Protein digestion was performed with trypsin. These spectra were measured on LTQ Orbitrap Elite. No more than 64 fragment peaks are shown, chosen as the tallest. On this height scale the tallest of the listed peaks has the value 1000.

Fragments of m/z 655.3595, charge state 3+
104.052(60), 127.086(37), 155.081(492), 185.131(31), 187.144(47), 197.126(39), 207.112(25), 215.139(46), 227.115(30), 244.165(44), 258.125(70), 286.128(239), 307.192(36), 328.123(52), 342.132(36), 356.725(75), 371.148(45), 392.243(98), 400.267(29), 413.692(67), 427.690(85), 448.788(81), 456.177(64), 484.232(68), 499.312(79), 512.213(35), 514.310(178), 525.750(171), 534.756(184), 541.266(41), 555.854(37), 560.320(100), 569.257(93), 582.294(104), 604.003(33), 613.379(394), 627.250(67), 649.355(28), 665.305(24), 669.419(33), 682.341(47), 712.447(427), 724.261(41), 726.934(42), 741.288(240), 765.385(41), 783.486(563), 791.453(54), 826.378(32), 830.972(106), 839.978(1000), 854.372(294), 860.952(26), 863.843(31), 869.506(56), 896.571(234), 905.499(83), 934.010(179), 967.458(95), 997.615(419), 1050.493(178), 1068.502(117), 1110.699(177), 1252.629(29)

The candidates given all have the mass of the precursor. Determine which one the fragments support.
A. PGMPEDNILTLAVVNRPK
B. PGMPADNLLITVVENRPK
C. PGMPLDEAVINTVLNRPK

Selected: A, PGMPEDNILTLAVVNRPK.

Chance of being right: 0.99
Peak identities:
M immonium 104.052
a(2) 127.086
b(2) 155.081
int(LT-CO) 187.144
int(LT) 215.139
y(2) 244.165
a(3) 258.125
y(5)++ 307.192
int(PED) 342.132
y(6)++ 356.725
y(7)++ 392.243
y(3) 400.267
y(8)++ 448.788
y(9)++ 499.312
b(5) 512.213
y(4) 514.310
y(10)++ 555.854
y(15)+++ 560.320
int(PEDNI) 569.257
y(16)+++ 604.003
y(5) 613.379
b(6) 627.250
precursor-H2O+++ 649.355
y(12)++ 669.419
int(PEDNIL) 682.341
y(6) 712.447
b(7)-NH3 724.261
y(13)++ 726.934
b(7) 741.288
y(7) 783.486
y(14)++ 791.453
a(8) 826.378
y(15)-H2O++ 830.972
y(15)++ 839.978
b(8) 854.372
b(16)++ 860.952
y(8) 896.571
y(16)++ 905.499
y(17)++ 934.010
b(9) 967.458
y(9) 997.615
b(10)-H2O 1050.493
b(10) 1068.502
y(10) 1110.699
b(12) 1252.629